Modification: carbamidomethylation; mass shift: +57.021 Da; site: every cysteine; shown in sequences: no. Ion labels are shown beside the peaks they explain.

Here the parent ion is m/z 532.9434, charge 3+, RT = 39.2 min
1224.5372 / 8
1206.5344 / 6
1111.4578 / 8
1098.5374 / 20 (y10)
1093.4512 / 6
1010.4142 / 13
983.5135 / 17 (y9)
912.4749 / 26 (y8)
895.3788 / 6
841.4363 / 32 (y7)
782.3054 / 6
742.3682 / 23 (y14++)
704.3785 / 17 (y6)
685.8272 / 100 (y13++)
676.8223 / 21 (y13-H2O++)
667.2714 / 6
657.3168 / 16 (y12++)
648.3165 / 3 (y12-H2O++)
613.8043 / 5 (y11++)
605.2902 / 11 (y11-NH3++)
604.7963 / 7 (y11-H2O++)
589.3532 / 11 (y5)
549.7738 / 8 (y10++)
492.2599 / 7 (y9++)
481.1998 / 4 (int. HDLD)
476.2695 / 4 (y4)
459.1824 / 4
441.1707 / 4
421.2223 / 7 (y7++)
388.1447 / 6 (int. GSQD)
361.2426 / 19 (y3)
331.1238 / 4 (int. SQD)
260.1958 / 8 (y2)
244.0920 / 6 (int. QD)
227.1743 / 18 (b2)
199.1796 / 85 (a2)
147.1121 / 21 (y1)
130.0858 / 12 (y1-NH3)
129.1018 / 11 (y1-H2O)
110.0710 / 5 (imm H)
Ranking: {"LLGSQDAAHDLDTLK": "secure, 99%"}
Theoretical neutral mass: 1595.8155 Da | Precursor mass error: -4.5 ppm | Explained intensity: 89% | From protein: Dual specificity protein phosphatase 19 (DUSP19, Q8WTR2) | Position in protein: 74-88 | Measured neutral mass: 1595.808 Da | Residues the ladder does not order: none

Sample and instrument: The biological material was derived from Homo sapiens. The peptide ions were fragmented by HCD.